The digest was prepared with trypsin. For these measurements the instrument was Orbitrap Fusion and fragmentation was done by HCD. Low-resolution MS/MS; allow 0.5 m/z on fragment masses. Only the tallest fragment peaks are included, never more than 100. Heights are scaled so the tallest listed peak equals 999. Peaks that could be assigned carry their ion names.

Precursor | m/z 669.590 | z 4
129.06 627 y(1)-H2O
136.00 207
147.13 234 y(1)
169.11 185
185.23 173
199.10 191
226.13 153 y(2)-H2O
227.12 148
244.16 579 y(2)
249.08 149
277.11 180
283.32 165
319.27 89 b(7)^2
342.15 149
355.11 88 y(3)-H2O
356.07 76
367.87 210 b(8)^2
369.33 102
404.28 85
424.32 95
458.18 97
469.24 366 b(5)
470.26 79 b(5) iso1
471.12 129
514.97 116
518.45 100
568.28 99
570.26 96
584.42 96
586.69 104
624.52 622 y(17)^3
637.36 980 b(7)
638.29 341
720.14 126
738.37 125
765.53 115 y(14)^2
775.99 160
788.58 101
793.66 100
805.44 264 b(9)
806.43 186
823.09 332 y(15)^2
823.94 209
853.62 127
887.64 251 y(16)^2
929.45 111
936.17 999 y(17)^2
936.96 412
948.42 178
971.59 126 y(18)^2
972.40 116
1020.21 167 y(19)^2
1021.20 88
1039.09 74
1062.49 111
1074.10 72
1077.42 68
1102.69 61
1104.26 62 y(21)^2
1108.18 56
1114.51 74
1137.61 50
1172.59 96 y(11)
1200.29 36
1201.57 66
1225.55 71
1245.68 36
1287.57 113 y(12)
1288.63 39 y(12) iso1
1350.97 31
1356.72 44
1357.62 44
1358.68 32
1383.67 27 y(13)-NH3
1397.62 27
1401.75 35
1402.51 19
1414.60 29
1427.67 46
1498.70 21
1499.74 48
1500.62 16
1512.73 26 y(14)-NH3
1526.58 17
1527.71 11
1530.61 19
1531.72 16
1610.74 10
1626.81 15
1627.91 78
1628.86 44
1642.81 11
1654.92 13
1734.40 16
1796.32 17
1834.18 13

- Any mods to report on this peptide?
  No, none to report.

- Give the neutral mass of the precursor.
  2674.331 Da [(m/z − 1.00728) × 4].

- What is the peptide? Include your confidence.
    KATPAPAPAPEDELDESEKALAAEPK (almost certain)

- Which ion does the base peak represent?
  The signal at m/z 936.17 is annotated y(17)^2: the last 17 residues (PEDELDESEKALAAEPK), charge 2+.

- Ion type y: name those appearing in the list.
  y1, y2, y11, y12, y14, y15, y16, y17, y18, y19 and y21.

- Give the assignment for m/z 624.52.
  m/z 624.52 is y(17)^3: the last 17 residues (PEDELDESEKALAAEPK), charge 3+.

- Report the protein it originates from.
  p47 (Q5XH49), residues 260 to 285 (other genes whose proteins hold it: 2).